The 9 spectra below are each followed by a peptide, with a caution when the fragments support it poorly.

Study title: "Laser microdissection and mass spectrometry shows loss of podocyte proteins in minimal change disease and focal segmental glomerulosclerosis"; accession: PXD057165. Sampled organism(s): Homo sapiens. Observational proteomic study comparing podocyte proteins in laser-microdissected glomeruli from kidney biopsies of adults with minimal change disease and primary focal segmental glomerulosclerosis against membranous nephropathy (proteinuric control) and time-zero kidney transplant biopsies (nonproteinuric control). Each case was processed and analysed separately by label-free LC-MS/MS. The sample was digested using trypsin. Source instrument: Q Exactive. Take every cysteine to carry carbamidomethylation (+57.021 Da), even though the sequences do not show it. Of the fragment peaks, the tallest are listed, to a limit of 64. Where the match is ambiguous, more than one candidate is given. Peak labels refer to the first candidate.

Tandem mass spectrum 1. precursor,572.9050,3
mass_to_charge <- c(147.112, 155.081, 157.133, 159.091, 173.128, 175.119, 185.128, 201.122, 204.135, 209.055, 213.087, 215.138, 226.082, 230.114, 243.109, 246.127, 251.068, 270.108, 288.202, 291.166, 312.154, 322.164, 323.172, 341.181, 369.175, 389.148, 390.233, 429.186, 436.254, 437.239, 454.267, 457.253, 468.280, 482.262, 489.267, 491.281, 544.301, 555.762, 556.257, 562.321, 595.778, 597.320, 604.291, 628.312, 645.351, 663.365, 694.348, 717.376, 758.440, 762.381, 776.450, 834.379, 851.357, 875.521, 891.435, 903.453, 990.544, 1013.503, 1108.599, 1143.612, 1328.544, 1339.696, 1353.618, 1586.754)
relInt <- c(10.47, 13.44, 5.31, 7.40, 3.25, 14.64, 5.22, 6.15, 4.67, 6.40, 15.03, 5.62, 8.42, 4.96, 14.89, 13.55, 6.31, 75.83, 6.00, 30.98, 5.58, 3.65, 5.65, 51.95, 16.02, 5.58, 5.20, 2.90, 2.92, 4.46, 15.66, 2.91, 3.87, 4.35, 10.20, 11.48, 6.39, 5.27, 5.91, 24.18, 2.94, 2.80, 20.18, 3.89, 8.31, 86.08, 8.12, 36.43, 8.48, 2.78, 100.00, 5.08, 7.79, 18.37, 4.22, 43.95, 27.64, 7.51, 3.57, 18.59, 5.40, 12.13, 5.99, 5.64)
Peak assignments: no assignments
Ranked matches: not identified

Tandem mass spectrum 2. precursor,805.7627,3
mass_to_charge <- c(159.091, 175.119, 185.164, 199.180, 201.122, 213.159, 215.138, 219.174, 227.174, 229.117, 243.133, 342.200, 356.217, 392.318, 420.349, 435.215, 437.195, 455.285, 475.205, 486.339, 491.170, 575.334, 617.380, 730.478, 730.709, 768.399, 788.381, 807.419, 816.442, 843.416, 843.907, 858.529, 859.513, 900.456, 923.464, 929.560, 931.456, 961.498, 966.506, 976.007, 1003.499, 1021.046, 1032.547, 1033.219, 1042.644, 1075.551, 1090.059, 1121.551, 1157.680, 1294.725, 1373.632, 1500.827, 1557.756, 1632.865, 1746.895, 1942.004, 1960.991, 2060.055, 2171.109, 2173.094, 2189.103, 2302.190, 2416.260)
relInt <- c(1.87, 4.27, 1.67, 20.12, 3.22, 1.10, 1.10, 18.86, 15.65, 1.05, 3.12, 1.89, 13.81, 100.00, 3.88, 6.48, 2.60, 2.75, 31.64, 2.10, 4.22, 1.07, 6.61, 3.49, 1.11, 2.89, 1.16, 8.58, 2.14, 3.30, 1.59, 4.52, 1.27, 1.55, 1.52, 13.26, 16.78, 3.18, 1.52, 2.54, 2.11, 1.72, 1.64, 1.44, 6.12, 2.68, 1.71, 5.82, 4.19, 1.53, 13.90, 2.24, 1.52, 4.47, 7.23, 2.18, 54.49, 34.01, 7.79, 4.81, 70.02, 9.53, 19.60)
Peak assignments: no assignments
Ranked matches: unidentified

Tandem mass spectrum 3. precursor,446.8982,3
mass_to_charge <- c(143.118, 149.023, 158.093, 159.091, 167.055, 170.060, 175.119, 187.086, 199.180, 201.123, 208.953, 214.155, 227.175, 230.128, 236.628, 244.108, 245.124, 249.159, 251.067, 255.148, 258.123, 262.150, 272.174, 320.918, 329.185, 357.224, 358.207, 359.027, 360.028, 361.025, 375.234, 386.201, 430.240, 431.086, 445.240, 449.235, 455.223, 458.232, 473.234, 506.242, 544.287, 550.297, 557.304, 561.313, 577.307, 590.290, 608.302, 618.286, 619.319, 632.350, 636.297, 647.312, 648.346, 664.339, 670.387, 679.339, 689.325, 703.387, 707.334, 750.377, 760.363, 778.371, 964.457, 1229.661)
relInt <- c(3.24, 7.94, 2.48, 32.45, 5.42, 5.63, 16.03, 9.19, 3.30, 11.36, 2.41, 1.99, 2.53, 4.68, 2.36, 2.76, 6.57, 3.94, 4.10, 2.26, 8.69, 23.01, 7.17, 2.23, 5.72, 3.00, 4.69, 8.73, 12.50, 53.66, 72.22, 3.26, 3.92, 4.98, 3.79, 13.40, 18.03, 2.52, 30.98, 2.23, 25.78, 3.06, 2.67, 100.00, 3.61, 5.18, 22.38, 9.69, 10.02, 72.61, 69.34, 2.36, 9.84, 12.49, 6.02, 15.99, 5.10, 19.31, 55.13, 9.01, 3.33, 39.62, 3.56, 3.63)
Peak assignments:
175.119,y1 +R
262.150,y2 +S
375.234,y3 +L
561.313,y4 +W
632.350,y5 +A
703.387,y6 +A
214.155,b2 +K(me)A
329.185,b3 +D
386.201,b4 +G
473.234,b5 +S
636.297,b6 +Y
707.334,b7 +A
778.371,b8 +A
964.457,b9 +W
158.093,y1-17
245.124,y2-17
357.224,y3-18
358.207,y3-17
544.287,y4-17
455.223,b5-18
618.286,b6-18
689.325,b7-18
760.363,b8-18
445.240,a5
608.302,a6
679.339,a7
750.377,a8
201.123,int. LS
230.128,int. AW-28
258.123,int. AW
159.091,W immonium
Ranked matches:
1. K(me)ADGSYAAWLSR - 0.90

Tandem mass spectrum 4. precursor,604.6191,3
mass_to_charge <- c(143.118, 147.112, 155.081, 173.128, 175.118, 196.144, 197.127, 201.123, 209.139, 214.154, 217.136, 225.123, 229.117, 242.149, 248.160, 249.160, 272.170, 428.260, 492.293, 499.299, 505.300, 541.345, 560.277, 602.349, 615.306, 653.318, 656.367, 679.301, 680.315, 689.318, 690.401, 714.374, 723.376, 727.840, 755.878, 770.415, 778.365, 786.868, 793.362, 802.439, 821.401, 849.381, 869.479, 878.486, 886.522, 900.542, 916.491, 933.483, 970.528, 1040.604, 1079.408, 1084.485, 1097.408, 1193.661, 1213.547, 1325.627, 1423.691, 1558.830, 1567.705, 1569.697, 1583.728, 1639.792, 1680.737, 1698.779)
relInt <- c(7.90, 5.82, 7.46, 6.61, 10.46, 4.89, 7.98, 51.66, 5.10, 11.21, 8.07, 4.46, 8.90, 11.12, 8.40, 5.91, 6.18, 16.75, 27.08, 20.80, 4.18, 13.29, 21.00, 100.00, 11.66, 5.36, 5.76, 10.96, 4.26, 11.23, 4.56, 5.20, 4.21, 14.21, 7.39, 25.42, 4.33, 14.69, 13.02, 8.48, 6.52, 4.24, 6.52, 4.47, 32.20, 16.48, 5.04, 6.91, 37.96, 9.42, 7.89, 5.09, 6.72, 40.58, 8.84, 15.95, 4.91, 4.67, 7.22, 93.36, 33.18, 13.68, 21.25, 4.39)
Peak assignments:
147.112,y1 +K
248.160,y2 +T
505.300,y5 +GSI
602.349,y6 +P
1423.691,y13
1583.728,y14 +C
229.117,b2 +DI
1097.408,b9
1079.408,b9-18
201.123,a2
Ranked matches:
1. DICEEQVNSLPGSITK + a sodium ion in place of a proton (+21.982 Da) (site open) - 0.40

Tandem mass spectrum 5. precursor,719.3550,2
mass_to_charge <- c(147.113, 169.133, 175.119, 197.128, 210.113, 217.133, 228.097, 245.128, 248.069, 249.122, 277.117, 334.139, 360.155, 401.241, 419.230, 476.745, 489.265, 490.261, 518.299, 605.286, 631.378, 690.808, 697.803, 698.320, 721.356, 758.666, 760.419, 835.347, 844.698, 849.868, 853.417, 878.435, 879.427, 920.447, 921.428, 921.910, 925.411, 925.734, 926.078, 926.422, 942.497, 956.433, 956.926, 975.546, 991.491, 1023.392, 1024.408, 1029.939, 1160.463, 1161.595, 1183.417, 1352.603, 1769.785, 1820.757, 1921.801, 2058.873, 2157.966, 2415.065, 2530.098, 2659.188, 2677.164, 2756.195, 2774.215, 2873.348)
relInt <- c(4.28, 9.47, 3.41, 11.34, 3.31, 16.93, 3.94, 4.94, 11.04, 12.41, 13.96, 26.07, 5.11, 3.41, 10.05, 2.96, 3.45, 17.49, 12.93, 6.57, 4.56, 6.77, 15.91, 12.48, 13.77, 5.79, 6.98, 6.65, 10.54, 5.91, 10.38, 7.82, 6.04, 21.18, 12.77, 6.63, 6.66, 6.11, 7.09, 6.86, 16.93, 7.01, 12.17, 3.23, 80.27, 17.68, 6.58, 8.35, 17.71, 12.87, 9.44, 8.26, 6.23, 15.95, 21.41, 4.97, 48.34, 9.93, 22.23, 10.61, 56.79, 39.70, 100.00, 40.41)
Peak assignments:
147.113,y1 +K
518.299,y4 +SK(fo)Q
631.378,y5 +I
760.419,y6 +E
920.447,y7 +C
991.491,y8 +A
1161.595,y10 +GI
277.117,b2 +FE
334.139,b3 +G
249.122,a2
Ranked matches:
1. FEGIACEISK(fo)QK - 0.85

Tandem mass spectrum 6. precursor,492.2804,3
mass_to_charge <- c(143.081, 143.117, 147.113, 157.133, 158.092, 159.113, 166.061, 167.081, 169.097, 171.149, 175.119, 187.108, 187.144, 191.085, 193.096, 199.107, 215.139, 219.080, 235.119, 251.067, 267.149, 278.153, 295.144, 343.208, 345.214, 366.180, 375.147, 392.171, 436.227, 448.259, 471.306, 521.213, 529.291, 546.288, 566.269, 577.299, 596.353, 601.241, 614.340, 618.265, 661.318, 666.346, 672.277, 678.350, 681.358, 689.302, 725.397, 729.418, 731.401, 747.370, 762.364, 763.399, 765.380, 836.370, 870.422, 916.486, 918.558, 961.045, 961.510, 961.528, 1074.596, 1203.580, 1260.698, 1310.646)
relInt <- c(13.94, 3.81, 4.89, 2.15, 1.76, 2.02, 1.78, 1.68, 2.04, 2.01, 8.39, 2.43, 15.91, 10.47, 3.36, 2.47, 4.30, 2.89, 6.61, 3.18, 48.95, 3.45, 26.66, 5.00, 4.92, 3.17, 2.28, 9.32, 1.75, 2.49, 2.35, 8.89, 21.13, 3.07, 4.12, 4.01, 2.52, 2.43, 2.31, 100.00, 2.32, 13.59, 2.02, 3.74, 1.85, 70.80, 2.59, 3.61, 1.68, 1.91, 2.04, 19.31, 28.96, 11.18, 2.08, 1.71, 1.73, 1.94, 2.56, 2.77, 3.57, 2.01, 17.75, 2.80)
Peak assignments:
147.113,y1 +K
345.214,y3 +PT
961.510,y8
1074.596,y9 +I
1260.698,y11 +SV
215.139,b2 +TI
614.340,b11(2+)
529.291,y9-17(2+)
187.144,a2
Ranked matches:
1. TISVIMK(me)NQTPTK - 0.25

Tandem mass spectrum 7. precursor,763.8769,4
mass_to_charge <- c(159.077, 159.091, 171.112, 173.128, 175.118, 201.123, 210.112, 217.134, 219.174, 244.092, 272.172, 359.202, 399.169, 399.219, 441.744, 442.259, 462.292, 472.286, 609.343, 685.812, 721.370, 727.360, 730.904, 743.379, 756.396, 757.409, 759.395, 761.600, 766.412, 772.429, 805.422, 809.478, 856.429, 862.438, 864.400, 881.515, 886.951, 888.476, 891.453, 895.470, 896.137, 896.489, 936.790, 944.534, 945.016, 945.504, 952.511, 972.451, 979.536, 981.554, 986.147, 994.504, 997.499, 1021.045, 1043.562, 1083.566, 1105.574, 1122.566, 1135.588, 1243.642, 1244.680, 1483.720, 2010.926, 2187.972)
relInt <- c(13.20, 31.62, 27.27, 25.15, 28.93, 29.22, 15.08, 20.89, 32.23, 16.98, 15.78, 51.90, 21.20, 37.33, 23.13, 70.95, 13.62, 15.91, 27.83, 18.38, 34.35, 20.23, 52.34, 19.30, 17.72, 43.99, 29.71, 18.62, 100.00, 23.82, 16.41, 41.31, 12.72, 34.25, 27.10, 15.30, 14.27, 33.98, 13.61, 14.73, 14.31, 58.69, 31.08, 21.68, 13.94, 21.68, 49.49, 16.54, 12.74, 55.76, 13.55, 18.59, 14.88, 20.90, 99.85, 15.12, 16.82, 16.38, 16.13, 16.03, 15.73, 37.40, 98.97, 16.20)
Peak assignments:
175.118,y1 +R
272.172,y2 +P
359.202,y3 +S
472.286,y4 +I
609.343,y5 +H
441.744,y8(2+) +SSV
997.499,y9 +D
685.812,y12(2+) +EN(deam)E
1483.720,y13 +L
936.790,y24(3+)
399.219,b7(2+)
1043.562,b9 +FV
721.370,b12(2+) +PWD
217.134,a2
399.169,int. PWD
159.091,W immonium
Ranked matches:
1. FPDALRPFVPWDQLEN(deam)EDSSVHISPR - 0.85

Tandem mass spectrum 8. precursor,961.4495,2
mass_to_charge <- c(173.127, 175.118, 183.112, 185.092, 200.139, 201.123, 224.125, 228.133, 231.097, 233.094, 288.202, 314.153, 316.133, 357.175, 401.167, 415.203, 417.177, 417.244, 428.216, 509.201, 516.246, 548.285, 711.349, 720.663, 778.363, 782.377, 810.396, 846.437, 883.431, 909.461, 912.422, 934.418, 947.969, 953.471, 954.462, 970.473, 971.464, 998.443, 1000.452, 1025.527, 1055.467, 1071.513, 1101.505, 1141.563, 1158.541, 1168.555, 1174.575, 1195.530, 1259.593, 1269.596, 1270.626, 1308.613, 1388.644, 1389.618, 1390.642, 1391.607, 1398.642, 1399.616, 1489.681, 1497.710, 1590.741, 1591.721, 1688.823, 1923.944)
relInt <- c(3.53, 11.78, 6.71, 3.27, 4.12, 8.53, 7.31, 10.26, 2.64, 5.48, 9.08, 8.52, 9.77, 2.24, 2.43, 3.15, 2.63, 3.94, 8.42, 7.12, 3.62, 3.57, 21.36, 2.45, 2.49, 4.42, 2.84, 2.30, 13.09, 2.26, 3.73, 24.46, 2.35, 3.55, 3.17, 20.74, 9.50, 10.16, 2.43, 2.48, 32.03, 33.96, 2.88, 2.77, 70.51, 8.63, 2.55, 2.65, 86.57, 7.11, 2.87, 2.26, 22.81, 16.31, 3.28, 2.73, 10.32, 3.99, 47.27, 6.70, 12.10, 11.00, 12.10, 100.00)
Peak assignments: no assignments
Ranked matches: no confident match

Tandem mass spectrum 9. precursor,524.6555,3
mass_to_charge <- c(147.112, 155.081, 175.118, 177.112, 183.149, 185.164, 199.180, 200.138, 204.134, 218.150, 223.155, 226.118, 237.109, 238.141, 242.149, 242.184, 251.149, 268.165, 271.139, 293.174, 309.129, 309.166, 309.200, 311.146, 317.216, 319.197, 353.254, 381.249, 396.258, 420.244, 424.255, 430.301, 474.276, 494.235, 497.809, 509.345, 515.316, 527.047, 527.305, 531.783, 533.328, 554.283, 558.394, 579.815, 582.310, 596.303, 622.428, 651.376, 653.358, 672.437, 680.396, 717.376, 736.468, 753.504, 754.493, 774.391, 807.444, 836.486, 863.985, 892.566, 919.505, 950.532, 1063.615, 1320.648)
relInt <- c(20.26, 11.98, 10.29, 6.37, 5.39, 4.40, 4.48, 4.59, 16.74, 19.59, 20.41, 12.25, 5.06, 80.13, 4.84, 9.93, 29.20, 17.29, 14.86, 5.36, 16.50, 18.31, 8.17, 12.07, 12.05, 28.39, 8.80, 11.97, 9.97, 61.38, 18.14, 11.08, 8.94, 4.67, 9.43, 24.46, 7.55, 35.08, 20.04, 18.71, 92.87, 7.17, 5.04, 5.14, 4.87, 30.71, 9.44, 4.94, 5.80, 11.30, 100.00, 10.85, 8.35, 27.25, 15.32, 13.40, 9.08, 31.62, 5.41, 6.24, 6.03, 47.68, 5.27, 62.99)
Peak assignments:
147.112,y1 +K
218.150,y2 +A
319.197,y3 +T
420.244,y4 +T
533.328,y5 +L
680.396,y6 +F
836.486,y7 +K(fo)
950.532,y8 +N
1063.615,y9 +L
242.184,b2 +LK
396.258,b4 +GP
509.345,b5 +L
622.428,b6 +L
736.468,b7 +N
892.566,b8 +K(fo)
200.138,y2-18
515.316,y5-18
155.081,int. GP
268.165,int. GPL
271.139,int. NK(fo)
381.249,int. GPLL
Ranked matches:
1. LKGPLLNK(fo)FLTTAK - 0.90